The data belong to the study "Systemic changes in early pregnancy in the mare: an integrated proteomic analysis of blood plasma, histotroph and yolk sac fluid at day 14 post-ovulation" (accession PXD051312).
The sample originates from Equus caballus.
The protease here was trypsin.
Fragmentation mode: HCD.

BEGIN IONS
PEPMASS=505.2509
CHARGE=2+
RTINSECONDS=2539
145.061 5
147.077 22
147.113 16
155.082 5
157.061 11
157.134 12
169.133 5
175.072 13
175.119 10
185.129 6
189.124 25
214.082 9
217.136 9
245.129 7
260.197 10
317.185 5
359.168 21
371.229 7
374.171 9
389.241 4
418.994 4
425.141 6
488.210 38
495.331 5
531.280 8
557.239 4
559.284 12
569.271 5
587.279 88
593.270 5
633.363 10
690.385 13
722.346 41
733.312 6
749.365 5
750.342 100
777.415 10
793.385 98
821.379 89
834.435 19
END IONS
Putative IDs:
- RSDEVYALG 99%
Modifications: none; Formula: C43H68N12O16; Mass error: -0.4 ppm; Bond coverage: 5 of 8; Protein: Pantetheinase (VNN1, F6Z129); Position in protein: 374-382; Organism: Equus caballus; Order not shown by the fragments: R1-D3, L8-G9
Annotation: [(750.342, "b6"), (793.385, "a7"), (821.379, "b7"), (587.279, "b5"), (722.346, "a6"), (488.210, "b4"), (189.124, "y2"), (359.168, "b3"), (157.134, "internal AL-CO"), (559.284, "a5"), (185.129, "internal AL"), (733.312, "b6-NH3"), (569.271, "b5-H2O")]